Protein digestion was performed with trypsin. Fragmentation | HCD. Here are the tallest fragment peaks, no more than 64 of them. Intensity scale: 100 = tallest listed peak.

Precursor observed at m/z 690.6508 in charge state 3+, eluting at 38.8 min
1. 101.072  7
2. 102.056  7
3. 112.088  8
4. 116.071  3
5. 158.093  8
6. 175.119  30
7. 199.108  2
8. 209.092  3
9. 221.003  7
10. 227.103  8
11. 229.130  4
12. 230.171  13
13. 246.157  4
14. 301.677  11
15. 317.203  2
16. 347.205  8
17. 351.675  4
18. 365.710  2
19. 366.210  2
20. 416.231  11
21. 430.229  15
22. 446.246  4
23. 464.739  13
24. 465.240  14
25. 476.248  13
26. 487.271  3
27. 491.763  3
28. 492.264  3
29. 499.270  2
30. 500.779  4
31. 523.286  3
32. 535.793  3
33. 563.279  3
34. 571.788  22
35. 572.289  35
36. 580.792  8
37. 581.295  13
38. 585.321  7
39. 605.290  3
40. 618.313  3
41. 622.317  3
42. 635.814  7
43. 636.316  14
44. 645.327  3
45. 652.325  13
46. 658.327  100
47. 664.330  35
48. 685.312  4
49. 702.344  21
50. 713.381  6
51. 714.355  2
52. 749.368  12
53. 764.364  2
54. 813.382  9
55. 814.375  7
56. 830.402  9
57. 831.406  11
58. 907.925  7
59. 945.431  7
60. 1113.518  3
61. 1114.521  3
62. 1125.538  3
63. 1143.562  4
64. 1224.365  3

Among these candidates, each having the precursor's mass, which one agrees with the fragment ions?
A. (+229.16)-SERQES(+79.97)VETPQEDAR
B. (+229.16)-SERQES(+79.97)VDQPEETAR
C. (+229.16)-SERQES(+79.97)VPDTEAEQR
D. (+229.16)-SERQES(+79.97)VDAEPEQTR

B

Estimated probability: 99%
What each peak is:
y1 175.12
b8-H3PO4^2 571.79
y6 702.34
b5^2 430.23
b6-H3PO4^2 isotope 465.24
tag ion 230.17
y4 476.25
b6-H3PO4^2 464.74
b3^2 301.68
y7 830.40
y7-NH3 813.38
y1-NH3 158.09
y3 347.21
imm R-NH3 112.09
imm E 102.06
y8 945.43
b3-NH3 585.32
imm Q 101.07
b9-H3PO4^2 635.81
b4-NH3 713.38
b2 446.25
y6^2 351.68
y6-NH3 685.31
y2-NH3 229.13
y2 246.16
y10-H3PO4 isotope 1114.52
y10-H3PO4 1113.52
y5 605.29
b4^2 365.71
b1 317.20